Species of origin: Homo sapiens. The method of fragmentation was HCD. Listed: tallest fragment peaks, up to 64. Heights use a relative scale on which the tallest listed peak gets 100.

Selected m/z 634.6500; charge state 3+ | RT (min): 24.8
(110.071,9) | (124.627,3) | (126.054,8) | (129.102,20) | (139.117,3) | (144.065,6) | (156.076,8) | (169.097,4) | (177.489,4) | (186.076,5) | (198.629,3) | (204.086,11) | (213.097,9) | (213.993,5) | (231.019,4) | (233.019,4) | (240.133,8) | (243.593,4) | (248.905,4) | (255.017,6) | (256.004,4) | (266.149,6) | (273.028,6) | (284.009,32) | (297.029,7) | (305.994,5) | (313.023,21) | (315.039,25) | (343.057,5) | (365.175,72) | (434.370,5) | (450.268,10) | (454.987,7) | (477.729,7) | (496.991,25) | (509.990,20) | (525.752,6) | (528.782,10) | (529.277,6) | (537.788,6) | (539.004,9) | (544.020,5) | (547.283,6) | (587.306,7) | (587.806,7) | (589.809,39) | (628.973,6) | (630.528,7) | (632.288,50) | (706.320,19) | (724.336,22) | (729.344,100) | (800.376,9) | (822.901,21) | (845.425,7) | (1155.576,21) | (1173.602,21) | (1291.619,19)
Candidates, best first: {"EKNSQHPPALAPPGHQGH": 0.90}
Modified residues: none
Error: -0.6 ppm
Cleavages seen: 7 of 17
From protein: Zinc transporter ZIP5 (SLC39A5, Q6ZMH5)
Protein positions: 356-373
Species: Homo sapiens
Residues the ladder does not order: E1-K2, N3-H6, P7-L10, P13-Q16
Ions assigned:
ion	m/z
y7	729.344
y7++	365.175
y6	632.288
y12++	589.809
b6	724.336
b11	1173.602
b11-H2O	1155.576
y16++	822.901
b6-H2O	706.320
int. PPALA	450.268
imm(H)	110.071
y2	213.097
y8	800.376
b2-H2O	240.133
y1	156.076
b16++	845.425
b11++ isotope	587.806
b11++	587.306
p-NH3+++	628.973
int. PPA	266.149
int. PA	169.097